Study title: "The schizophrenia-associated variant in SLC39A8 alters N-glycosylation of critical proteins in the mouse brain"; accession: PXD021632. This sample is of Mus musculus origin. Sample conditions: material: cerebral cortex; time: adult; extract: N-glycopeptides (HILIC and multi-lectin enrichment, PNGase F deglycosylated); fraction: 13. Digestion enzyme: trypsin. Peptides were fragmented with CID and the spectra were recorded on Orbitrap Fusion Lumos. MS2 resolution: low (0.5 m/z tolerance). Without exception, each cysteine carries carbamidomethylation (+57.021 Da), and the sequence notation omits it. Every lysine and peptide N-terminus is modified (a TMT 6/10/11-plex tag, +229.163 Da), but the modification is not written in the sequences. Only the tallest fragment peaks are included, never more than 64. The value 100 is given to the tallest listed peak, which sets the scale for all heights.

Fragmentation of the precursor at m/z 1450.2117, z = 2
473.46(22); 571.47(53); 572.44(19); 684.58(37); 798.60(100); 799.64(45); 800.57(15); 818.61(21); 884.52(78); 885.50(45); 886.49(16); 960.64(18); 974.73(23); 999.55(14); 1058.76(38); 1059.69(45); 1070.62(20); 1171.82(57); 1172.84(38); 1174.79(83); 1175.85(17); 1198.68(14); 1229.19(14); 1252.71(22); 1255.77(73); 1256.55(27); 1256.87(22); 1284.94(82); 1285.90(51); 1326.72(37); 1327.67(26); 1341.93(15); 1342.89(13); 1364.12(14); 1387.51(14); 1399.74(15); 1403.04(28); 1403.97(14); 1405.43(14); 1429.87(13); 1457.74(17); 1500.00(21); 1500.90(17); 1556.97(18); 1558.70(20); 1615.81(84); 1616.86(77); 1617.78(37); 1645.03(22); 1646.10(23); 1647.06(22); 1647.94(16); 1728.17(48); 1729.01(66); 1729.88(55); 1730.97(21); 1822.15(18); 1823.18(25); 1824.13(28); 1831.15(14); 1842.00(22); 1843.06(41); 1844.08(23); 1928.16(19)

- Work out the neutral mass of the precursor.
  Neutral mass = 2 × (m/z − 1.00728) = 2898.409 Da.

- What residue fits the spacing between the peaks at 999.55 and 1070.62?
  The residue mass of alanine (A) is 71.04, which matches the gap of 71.07.

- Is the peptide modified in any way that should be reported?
  None.

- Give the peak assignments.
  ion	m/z
y6	884.52
y7	999.55
y8	1070.62
y10	1198.68
y11	1255.77
y12	1326.72
y13	1457.74
y14	1558.70
y15	1615.81
y16	1729.01
y17	1842.00
b3	571.47
b4	684.58
b5	798.60
b7	1058.76
b8	1171.82
b9	1284.94
b10	1341.93
b13	1645.03
b12-NH3	1556.97
b3 isotope	572.44
b5 isotope	799.64
y6 isotope	885.50
b8 isotope	1172.84
b9 isotope	1285.90
y12 isotope	1327.67
b10 isotope	1342.89
y15 isotope	1616.86
b13 isotope	1646.10
y16 isotope	1729.88

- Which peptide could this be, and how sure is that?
  VIEINPYLLGTMAGGAADCSFWER
ID confidence: 0.99

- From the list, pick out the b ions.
  b3, b4, b5, b7, b8, b9, b10 and b13.

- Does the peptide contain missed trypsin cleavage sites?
  No, none.

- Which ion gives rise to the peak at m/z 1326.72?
  The signal at m/z 1326.72 is annotated y12: the last 12 residues (AGGAADCSFWER), charge 1+.

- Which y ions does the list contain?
  y6, y7, y8, y10, y11, y12, y13, y14, y15, y16 and y17.